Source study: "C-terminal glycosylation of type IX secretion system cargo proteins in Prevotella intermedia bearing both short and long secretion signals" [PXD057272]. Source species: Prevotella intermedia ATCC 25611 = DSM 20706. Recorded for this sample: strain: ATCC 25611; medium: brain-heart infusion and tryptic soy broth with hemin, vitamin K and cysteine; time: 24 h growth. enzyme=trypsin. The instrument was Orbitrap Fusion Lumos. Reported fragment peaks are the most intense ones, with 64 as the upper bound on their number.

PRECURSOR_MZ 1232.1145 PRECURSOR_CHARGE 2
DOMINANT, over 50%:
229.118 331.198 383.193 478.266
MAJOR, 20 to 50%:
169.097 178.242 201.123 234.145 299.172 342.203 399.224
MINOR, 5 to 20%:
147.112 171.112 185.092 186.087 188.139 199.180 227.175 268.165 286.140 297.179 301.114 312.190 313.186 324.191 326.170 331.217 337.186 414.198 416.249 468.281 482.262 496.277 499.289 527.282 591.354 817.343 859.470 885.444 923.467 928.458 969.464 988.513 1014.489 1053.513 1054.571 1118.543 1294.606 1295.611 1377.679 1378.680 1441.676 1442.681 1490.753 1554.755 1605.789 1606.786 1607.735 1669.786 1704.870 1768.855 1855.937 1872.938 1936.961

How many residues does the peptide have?
22 residues in total.

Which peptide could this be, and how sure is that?
DLLGQPAVDIFNQEGM[Oxidation]QIFPSK
Confidence in the match: almost certain

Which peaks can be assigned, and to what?
y1 at 147.112, PA internal at 169.097, LG internal at 171.112, PS internal at 185.092, GQ internal at 186.087, LL-CO internal at 199.180, a2 at 201.123, LL internal at 227.175, b2 at 229.118, y2 at 234.145, PAV internal at 268.165, AVD internal at 286.140, LGQ internal at 299.172, y3-H2O at 313.186, b3-H2O at 324.191, y3 at 331.198, b3 at 342.203, PAVD internal at 383.193, b4 at 399.224, y4 at 478.266, PAVDI internal at 496.277, a5 at 499.289, b5 at 527.282, y5 at 591.354, y8-CH4SO at 859.470, y8 at 923.467, y9-CH4SO at 988.513, y11 at 1294.606, y11 M+1 at 1295.611, y12-CH4SO at 1377.679, y12-CH4SO M+1 at 1378.680, y12 at 1441.676, y12 M+1 at 1442.681, y13 at 1554.755, y14-CH4SO at 1605.789, y14 at 1669.786, y15 at 1768.855, y17-CH4SO at 1872.938, y17 at 1936.961